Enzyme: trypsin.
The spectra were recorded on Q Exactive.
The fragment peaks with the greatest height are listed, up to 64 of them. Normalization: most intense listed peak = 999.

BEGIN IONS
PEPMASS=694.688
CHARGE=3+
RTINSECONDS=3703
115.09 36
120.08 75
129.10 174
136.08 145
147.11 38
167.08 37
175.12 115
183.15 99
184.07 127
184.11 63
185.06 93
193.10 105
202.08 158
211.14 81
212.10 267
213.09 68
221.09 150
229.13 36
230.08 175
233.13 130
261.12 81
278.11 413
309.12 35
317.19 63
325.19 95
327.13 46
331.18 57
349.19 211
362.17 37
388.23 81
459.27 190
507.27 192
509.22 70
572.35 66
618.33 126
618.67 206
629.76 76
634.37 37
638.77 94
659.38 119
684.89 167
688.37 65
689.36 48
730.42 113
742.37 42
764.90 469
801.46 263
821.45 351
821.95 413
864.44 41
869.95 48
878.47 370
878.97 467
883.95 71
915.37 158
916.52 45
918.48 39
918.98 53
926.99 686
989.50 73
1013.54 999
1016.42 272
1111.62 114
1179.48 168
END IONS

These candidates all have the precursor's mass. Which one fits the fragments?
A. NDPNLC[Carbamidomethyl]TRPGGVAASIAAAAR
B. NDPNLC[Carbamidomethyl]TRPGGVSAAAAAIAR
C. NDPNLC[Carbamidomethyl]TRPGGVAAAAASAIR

Answer: A, NDPNLC[Carbamidomethyl]TRPGGVAASIAAAAR. b and y ions matched to peaks: 17 for A, 12 for B and 13 for C.

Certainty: 99%
Annotated peaks:
y1	175.12
a2	202.08
int(PGG)	212.10
y2-17	229.13
b2	230.08
b3-18	309.12
y3	317.19
int(PNL)	325.19
b3	327.13
y4	388.23
y5	459.27
y6	572.35
y19^3	618.33
y19^3+i	618.67
y14^2	634.37
y7	659.38
y15^2	684.89
y8	730.42
int(PNLC[Carbamidomethyl]TR)	742.37
y16^2	764.90
y9	801.46
y17^2	821.45
y17^2+i	821.95
y18-17^2	869.95
y18^2	878.47
y18^2+i	878.97
y19-17^2	918.48
y19-17^2+i	918.98
y19^2	926.99
y13	1111.62